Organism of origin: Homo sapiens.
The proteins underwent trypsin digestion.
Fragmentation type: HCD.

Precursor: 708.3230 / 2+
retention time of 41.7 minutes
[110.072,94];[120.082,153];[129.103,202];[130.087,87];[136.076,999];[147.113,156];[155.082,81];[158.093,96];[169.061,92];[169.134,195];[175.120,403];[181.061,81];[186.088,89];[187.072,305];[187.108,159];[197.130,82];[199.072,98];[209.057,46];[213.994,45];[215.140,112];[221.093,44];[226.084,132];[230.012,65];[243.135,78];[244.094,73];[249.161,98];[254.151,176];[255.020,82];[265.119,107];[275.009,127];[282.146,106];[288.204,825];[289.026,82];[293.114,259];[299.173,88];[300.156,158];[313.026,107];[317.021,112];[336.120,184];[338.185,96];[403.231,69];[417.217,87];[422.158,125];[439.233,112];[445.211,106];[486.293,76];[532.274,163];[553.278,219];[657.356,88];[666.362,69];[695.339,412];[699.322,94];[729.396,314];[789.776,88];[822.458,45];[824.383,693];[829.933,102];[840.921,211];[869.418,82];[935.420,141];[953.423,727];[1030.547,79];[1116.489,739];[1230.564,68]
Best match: Q[Deamidated]GIYEEYEDIR, probability 0.99
Theoretical neutral mass: 1414.6252 Da
Error: +4.4 ppm
From protein: Tyrosine-protein phosphatase non-receptor type 9 (PTPN9, P43378)
Residues: 301-311
Species: Homo sapiens
Precursor neutral mass: 1414.631 Da
Residues the ladder does not order: Q1-G2
Annotated peaks: 175.120 y1 +R | 288.204 y2 +I | 403.231 y3 +D | 532.274 y4 +E | 695.339 y5 +Y | 824.383 y6 +E | 953.423 y7 +E | 1116.489 y8 +Y | 187.072 b2 +Q[Deamidated]G | 300.156 b3 +I | 158.093 y1-NH3 | 935.420 y7-H2O | 169.061 b2-H2O | 282.146 b3-H2O | 445.211 b4-H2O | 699.322 p-H2O++ | 265.119 internal YE-CO | 293.114 internal YE | 422.158 internal YEE | 136.076 immonium Y